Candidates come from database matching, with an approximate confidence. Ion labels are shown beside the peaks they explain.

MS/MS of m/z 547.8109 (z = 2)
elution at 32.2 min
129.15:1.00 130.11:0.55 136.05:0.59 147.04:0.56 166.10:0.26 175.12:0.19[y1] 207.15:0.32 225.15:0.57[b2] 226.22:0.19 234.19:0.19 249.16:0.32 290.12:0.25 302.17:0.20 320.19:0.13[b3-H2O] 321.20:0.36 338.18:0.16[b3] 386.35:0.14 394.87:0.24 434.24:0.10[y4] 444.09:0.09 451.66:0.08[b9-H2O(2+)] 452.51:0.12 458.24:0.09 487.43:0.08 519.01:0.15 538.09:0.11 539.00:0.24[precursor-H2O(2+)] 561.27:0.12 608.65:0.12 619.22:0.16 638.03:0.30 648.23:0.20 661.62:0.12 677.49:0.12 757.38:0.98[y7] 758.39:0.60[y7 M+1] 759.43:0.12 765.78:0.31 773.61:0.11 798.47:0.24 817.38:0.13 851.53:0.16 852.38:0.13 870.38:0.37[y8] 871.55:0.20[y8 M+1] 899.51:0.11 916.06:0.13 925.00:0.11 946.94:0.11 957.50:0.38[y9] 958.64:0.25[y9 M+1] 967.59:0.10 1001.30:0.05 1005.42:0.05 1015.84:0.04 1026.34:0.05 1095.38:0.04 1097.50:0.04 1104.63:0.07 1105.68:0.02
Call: HSIPIIMAGR
ID confidence: confident, 99%
Chemical formula: C48H83N15O12S | Monoisotopic mass: 1093.6066 Da | Share of listed intensity explained: 32% | Backbone bonds with an ion: 5 of 9 | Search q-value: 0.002 | Neutral mass: 1093.607 Da | Order not shown by the fragments: P4-I6, M7-G9

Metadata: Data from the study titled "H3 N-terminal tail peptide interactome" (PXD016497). The sample material stems from Xenopus laevis. Sample conditions: material: egg extract; extract: biotinylated H3.3 N-terminal tail peptide pull-down, streptavidin beads. Protein cleavage by trypsin. Spectra were recorded on Orbitrap Fusion using HCD fragmentation. Fragment masses are of low resolution, good to about 0.5 m/z.